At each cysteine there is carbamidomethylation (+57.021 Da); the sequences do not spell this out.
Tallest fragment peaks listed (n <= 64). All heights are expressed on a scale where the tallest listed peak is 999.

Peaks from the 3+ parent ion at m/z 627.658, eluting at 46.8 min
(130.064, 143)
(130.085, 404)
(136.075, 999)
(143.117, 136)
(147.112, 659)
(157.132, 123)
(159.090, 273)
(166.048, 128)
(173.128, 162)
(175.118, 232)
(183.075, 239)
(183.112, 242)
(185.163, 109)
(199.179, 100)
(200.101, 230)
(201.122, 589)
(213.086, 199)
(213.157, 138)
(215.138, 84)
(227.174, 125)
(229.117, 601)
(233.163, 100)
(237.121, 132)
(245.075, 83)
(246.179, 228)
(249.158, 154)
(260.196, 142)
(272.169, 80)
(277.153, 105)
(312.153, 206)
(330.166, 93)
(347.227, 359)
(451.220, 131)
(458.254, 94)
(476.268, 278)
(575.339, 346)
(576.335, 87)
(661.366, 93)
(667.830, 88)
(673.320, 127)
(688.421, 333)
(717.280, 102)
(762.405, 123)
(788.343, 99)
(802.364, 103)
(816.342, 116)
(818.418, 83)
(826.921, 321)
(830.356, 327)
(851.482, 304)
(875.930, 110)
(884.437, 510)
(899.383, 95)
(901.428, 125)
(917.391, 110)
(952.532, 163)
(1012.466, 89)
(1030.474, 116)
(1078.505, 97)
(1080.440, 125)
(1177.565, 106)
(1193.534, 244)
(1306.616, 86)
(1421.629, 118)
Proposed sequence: IDESDRNVTYLVETVK [very strong, 99%]
Elemental formula: C81H133N21O30
Monoisotopic mass: 1879.9527 Da
Explained intensity: 64%
Bonds covered: 13 of 15
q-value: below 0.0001
From protein: Aminoacyl-transfer RNA synthetases class-II family profile domain-containing protein (PHATRDRAFT_44902, B7FW24)
Position in protein: 149-164
Protein's organism: Phaeodactylum tricornutum
Fragment ions: y1-NH3 130.085 | Imm-Y 136.075 | y1 147.112 | internal LV-CO 185.163 | a2 201.122 | internal LV 213.157 | b2 229.117 | internal DE 245.075 | y2 246.179 | internal YL-CO 249.158 | internal YL 277.153 | a3 330.166 | y3 347.227 | y4-H2O 458.254 | y4 476.268 | y5 575.339 | y11(2+) 661.366 | y6 688.421 | y13(2+) 762.405 | a7 802.364 | y14-NH3(2+) 818.418 | y14(2+) 826.921 | b7 830.356 | y7 851.482 | y15-NH3(2+) 875.930 | y15(2+) 884.437 | y8 952.532 | b9-H2O 1012.466 | b9 1030.474 | b10 1193.534 | b11 1306.616

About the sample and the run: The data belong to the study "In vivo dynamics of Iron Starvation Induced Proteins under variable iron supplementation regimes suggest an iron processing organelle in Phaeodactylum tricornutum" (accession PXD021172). The sample was taken from Phaeodactylum tricornutum. Sample conditions: material: cells. The protease here was trypsin. The spectra were recorded on Q Exactive Plus.